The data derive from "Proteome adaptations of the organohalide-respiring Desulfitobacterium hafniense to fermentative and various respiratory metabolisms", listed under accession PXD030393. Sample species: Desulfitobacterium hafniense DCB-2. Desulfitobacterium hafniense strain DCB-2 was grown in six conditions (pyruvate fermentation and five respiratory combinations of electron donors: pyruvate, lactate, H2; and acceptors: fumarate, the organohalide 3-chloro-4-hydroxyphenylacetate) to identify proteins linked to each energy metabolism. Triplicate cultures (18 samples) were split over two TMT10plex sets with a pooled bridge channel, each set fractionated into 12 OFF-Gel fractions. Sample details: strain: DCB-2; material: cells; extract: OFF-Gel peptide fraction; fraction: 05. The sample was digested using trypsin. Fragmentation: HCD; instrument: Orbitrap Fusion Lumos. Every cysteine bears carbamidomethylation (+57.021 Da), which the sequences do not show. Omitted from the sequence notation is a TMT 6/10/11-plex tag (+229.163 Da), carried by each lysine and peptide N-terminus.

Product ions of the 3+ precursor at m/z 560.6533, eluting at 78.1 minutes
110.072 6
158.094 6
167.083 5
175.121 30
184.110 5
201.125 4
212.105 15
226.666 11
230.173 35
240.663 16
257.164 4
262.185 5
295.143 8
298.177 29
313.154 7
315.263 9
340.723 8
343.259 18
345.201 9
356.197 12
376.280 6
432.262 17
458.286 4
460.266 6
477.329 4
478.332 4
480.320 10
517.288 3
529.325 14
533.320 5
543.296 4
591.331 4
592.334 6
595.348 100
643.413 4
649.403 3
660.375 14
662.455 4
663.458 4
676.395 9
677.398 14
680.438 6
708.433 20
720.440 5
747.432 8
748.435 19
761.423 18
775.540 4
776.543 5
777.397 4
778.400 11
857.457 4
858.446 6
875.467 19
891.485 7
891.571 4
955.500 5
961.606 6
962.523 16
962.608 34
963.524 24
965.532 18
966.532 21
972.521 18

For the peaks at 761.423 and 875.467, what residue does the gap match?
Between the peaks lies a gap of 114.044, matching asparagine (N), for which the residue mass is 114.043.

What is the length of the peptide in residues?
Residue count: 13.

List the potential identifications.
LHDIPNTVESAVR (confidence 99%)

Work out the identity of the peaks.
110.072 immonium H | 158.094 y1-17 | 175.121 y1 | 184.110 PN-28 internal | 201.125 TV internal | 212.105 PN internal | 230.173 cleaved tag | 240.663 b2^2 | 257.164 y2-17 | 295.143 PNT-18 internal | 298.177 b3^2 | 313.154 PNT internal | 315.263 a1 | 343.259 b1 | 432.262 y4 | 460.266 b6^2 | 480.320 b2 | 543.296 y5-18 | 595.348 b3 | 660.375 y6 | 680.438 a4 | 708.433 b4 | 761.423 y7 | 857.457 y8-18 | 858.446 y8-17 | 875.467 y8 | 955.500 y9-17 | 972.521 y9

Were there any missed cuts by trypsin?
No, none.